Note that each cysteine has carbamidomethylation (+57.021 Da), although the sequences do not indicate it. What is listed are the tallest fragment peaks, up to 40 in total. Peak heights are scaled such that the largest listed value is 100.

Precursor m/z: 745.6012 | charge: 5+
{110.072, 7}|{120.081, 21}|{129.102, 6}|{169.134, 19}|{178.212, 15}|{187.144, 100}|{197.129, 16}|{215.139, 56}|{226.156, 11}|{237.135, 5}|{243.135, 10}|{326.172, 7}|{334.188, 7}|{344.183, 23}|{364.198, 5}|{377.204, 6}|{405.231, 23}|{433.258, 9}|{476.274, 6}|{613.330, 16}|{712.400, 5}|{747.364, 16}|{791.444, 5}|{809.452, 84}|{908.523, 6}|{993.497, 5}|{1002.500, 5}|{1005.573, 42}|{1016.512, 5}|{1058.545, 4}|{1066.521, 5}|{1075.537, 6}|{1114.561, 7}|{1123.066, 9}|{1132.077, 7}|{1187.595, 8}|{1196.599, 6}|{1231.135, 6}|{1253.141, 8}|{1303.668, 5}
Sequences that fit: no confident match

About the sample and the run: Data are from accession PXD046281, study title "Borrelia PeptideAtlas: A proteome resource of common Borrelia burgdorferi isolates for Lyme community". Species sampled: Borreliella burgdorferi. Experimental condition: run type: fraction series; strain: B31-5A4; extract: total proteome, high pH reversed-phase fractionation; fraction: fraction 13.